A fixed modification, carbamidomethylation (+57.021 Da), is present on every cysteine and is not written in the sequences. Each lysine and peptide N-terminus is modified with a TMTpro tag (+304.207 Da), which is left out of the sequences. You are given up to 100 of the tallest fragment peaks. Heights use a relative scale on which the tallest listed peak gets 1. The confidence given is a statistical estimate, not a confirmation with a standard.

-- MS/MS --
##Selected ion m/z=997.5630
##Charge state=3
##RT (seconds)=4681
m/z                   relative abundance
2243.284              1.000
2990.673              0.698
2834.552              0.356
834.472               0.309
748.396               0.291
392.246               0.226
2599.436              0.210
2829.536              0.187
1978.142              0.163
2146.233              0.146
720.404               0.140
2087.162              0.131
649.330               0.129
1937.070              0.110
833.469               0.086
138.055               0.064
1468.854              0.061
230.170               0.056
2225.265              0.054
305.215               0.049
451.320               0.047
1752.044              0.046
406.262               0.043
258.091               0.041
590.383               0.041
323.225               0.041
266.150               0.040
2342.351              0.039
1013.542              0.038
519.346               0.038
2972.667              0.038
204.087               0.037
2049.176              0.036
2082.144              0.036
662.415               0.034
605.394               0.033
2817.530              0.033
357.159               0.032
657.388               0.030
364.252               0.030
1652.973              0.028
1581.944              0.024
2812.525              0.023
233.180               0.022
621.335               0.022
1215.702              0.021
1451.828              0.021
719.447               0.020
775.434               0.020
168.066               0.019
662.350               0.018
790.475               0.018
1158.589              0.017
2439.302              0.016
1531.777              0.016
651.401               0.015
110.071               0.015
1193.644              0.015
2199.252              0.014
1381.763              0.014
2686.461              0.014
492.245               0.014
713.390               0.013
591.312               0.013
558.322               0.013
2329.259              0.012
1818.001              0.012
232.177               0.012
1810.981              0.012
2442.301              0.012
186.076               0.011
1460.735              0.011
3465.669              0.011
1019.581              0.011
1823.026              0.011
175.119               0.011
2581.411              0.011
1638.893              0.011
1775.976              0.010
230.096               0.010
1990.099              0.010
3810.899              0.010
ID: SPCVPPAPEVALPRPVTQGAGPGK
Conf.: 0.99
PTMs: only the fixed ones; Chemical formula: C121[13C]14H222N32[15N]4O37S; Mass error: +0.1 ppm; Explained intensity: 65%; Organism: Rattus norvegicus; Stretches of unproven order: P2-C3, P8-E9, P13-R14, P15-V16, T17-Q18, G19-A20, P22-G23
Fragment matches:
| m/z | ion |
|---|---|
| 451.32 | y1 |
| 605.39 | y3 |
| 662.42 | y4 |
| 790.48 | y6 |
| 1019.58 | y8 |
| 1215.70 | y10 |
| 1468.85 | y12 |
| 1581.94 | y13 |
| 1652.97 | y14 |
| 1752.04 | y15 |
| 1978.14 | y17 |
| 2049.18 | y18 |
| 2146.23 | y19 |
| 2243.28 | y20 |
| 2342.35 | y21 |
| 2599.44 | y23 |
| 392.25 | b1 |
| 649.33 | b3 |
| 748.40 | b4 |
| 1013.54 | b7 |
| 1775.98 | b14 |
| 2329.26 | b20 |
| 1193.64 | b21 2+ |
| 1451.83 | y12-NH3 |
| 2225.27 | y20-H2O |
| 2581.41 | y23-H2O |
| 364.25 | a1 |
| 621.34 | a3 |
| 720.40 | a4 |
| 2990.67 | p |
| 230.10 | int PC-CO |
| 258.09 | int PC |
| 266.15 | int PPA |
| 357.16 | int PCV |
| 492.25 | int PPAPE |
| 591.31 | int PPAPEV |
| 305.22 | intact tag |

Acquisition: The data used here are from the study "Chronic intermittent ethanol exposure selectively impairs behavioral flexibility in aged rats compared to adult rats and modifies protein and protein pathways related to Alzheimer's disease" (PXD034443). The sample is from Rattus norvegicus. Sample details: material: hippocampus; time: young adult (8 weeks old at start); tmt mix: ethanol gavage and water gavage rats; fraction: 7. Protease: trypsin. Acquisition instrument: Q Exactive HF.